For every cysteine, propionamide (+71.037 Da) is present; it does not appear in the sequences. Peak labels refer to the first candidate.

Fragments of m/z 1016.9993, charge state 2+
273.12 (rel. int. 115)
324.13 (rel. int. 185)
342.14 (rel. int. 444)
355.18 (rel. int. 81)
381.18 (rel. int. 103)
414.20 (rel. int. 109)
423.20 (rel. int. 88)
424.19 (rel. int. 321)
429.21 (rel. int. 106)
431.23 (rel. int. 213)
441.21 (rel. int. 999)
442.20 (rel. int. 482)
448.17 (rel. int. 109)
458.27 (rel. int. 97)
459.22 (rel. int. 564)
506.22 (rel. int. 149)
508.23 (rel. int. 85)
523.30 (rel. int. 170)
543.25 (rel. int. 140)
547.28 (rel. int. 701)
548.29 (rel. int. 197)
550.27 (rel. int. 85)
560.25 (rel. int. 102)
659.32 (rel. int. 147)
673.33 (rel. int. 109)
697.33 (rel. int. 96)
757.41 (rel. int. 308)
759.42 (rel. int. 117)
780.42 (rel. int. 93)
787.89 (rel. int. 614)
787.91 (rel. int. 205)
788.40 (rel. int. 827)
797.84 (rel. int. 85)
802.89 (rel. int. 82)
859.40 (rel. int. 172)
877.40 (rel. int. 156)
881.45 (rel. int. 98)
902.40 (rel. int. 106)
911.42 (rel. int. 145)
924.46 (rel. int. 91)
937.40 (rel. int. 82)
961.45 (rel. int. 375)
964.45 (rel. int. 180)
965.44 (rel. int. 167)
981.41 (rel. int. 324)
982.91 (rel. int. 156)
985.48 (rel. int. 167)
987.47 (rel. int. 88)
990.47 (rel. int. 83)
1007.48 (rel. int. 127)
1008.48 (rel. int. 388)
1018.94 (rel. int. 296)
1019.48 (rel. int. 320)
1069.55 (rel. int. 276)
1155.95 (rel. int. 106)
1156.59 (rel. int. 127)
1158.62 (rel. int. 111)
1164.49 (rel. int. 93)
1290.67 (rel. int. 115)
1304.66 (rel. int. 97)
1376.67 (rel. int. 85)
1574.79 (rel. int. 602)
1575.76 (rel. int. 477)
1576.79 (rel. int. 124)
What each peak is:
547.28 y5
757.41 y7 +PL
1069.55 y10 +PNT
1156.59 y11 +S
1574.79 y15
787.89 y15++
924.46 y18++ +SSV
273.12 b3 +NAS
459.22 b5 +SV
877.40 b9
964.45 b10 +S
342.14 b4-H2O
441.21 b5-H2O
859.40 b9-H2O
1008.48 prec-NH3++
506.22 int(PSSFS)
788.40 y15++ isotope
Putative peptide: NASSVPSSFSPNTPLPSTSR
Conf.: probable, 90%
Other possibilities: n/a
Molecular formula: C86H137N25O32 | Error: -1.0 ppm | Bond coverage: 7 of 19 | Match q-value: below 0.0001 | Protein's organism: Homo sapiens | Precursor neutral mass: 2031.984 Da | Order taken from the database: N1-A2, S4-V5, P6-F9, P11-T13, P14-L15, P16-R20

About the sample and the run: The sample material stems from Homo sapiens. Sample details: material: cerebral cortex; clinical group: chronic traumatic encephalopathy; extract: sarkosyl-insoluble fraction. Protease for the digest: trypsin. Mass spectrometer: timsTOF Pro.